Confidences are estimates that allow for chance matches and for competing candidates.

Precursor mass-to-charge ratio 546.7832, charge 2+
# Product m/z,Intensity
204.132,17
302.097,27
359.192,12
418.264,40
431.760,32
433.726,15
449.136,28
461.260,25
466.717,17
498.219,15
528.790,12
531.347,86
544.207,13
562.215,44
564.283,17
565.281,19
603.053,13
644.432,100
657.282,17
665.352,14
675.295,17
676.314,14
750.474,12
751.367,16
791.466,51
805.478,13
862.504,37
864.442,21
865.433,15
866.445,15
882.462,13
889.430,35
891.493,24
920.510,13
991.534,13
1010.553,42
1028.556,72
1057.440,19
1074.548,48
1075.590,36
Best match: DDAM[+15.9949]LLK[+86.0368]GK
Estimated confidence: highly likely, 90%
Chemical formula: C46H81N11O17S
Calculated mass: 1091.5533 Da
Mass error: -1.3 ppm
Share of listed intensity explained: 48%
Backbone bonds with an ion: 6 of 8
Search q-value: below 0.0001
Species: Mus musculus
Identified fragments: 204.132 [y2] | 418.264 [y3] | 531.347 [y4] | 644.432 [y5] | 791.466 [y6] | 862.504 [y7] | 302.097 [b3] | 449.136 [b4] | 562.215 [b5] | 675.295 [b6] | 889.430 [b7] | 498.219 [b5-CH4SO] | 544.207 [b5-H2O] | 657.282 [b6-H2O]

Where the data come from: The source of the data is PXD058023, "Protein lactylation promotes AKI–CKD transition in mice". This one is from Mus musculus. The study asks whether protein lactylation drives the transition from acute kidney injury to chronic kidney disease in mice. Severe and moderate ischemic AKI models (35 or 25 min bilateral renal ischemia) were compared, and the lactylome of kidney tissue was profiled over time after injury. Sample details: material: kidney. Digestion of the proteins employed trypsin. What were the spectra measured on? timsTOF Pro. Processing: isotope clusters collapsed and converted to charge 1; other peaks left as measured.